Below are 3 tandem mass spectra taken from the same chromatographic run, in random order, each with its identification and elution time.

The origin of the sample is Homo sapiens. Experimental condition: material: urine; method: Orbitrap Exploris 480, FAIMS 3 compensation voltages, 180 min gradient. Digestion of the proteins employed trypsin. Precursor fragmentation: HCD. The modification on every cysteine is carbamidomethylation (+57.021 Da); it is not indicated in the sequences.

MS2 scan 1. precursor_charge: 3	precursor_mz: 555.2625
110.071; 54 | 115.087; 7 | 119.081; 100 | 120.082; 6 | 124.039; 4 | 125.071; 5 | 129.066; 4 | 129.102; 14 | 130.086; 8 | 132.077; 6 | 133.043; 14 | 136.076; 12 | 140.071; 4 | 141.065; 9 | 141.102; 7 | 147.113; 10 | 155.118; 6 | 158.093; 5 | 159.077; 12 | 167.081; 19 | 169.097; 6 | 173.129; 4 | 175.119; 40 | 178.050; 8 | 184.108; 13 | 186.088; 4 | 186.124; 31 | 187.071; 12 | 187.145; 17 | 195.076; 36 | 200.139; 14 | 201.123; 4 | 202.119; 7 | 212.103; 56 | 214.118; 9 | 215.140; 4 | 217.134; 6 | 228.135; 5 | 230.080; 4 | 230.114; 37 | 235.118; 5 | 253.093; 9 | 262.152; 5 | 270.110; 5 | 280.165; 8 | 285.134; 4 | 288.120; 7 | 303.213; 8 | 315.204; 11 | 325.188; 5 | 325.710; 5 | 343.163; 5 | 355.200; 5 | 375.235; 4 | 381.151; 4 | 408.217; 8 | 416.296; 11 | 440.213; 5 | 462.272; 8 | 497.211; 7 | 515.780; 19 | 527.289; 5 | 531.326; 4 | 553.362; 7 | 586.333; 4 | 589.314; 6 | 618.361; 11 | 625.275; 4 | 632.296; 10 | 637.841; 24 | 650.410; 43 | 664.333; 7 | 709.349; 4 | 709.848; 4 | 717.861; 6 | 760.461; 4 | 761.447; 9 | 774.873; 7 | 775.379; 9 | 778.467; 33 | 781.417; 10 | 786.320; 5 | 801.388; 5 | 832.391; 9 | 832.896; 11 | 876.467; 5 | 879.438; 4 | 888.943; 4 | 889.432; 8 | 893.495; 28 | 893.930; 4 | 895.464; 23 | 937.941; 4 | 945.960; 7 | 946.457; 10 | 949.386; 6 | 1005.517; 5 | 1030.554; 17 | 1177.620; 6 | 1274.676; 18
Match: DNCPFHDQPHLKR (0.99)
Fragment assignments:
110.071 → H immonium
120.082 → F immonium
133.043 → C(cam) immonium
158.093 → y1-NH3
175.119 → y1
200.139 → y3-NH3^2
230.080 → b2
303.213 → y2
325.710 → y5^2
381.151 → internal HDQ
416.296 → y3
497.211 → internal PFHD
515.780 → y8^2
553.362 → y4
589.314 → y9^2
625.275 → internal PFHDQ
637.841 → y10^2
650.410 → y5
709.349 → y11-NH3^2
709.848 → y11-NH3^2 M+1
717.861 → y11^2
761.447 → y6-NH3
774.873 → y12^2
775.379 → y12^2 M+1
778.467 → y6
832.391 → parent^2
832.896 → parent^2 M+1
876.467 → y7-NH3
893.495 → y7
1030.554 → y8
1177.620 → y9
1274.676 → y10
RT: 29.7 min

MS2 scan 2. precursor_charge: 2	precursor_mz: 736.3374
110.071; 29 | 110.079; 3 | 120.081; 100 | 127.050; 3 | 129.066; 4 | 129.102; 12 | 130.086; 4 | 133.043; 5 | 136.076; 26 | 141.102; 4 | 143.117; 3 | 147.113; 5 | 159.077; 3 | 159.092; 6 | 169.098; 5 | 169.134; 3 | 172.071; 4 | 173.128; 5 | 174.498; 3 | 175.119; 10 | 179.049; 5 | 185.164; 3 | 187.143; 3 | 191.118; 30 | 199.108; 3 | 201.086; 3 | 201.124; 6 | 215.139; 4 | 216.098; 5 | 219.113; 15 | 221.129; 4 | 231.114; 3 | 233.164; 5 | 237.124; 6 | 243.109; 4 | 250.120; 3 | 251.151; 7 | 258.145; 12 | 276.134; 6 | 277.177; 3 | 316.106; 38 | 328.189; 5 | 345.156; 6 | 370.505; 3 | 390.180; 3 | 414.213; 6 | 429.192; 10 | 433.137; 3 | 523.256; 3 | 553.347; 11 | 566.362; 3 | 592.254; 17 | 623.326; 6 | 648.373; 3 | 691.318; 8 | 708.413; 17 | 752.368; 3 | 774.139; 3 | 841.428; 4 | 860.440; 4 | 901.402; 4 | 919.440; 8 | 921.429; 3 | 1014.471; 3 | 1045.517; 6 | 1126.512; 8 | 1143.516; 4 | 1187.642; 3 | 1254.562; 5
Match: FAGNYDLVYLHC (0.99)
Fragment assignments:
110.071 → H immonium
120.081 → F immonium
129.066 → internal AG
133.043 → C(cam) immonium
136.076 → Y immonium
172.071 → internal GN
179.049 → y1
191.118 → a2
219.113 → b2
243.109 → internal AGN
251.151 → internal LH
276.134 → b3
316.106 → y2
328.189 → internal DLV
390.180 → b4
414.213 → internal YLH
429.192 → y3
592.254 → y4
691.318 → y5
919.440 → y7
RT: 91.0 min

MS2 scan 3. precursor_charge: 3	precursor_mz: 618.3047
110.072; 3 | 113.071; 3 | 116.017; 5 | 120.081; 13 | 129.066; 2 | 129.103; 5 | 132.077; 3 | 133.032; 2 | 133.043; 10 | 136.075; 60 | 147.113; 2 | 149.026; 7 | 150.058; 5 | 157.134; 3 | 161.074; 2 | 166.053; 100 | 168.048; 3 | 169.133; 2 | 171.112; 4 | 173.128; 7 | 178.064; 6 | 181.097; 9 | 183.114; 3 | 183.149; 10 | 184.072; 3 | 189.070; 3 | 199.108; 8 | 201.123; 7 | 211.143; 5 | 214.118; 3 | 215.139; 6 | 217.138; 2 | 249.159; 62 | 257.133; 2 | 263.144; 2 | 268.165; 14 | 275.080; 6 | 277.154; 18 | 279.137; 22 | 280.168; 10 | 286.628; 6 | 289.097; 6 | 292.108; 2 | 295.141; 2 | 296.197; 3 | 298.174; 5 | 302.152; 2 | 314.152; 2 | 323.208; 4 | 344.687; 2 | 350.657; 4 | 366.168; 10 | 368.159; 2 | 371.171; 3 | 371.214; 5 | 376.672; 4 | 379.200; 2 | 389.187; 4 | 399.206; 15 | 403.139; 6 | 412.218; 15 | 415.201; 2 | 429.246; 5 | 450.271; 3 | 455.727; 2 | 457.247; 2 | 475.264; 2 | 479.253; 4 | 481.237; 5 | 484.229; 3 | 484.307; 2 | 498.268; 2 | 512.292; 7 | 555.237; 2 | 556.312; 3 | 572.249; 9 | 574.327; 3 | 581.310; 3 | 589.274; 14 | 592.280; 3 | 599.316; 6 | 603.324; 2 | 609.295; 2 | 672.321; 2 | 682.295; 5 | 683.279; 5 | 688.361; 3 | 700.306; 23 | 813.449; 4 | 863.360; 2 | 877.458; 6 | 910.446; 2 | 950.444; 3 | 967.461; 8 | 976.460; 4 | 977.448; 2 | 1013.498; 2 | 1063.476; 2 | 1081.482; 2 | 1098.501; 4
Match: IYPTVNCQPLGMISLM[Oxidation] (0.99)
Fragment assignments:
133.043 → C(cam) immonium
136.075 → Y immonium
161.074 → internal GM-CO
166.053 → y1
171.112 → internal LG
173.128 → internal TV-CO
181.097 → internal PT-H2O
183.114 → internal TV-H2O
183.149 → internal PL-CO
189.070 → internal GM
199.108 → internal PT
201.123 → internal TV
211.143 → internal PL
214.118 → internal VN
215.139 → y2-CH4SO
249.159 → a2
268.165 → internal PLG
275.080 → internal NC
277.154 → b2
279.137 → y2
280.168 → internal PTV-H2O
289.097 → internal CQ
298.174 → internal PTV
302.152 → internal LGM
366.168 → y3
389.187 → internal GMIS
399.206 → internal PLGM
403.139 → internal NCQ
412.218 → internal PTVN
457.247 → b4-H2O
475.264 → b4
479.253 → y4
512.292 → internal PLGMI
556.312 → b5-H2O
572.249 → internal PTVNC
574.327 → b5
592.280 → y5-H2O
688.361 → b6
700.306 → internal PTVNCQ
813.449 → y8-CH4SO
877.458 → y8
976.460 → b8
RT: 132.6 min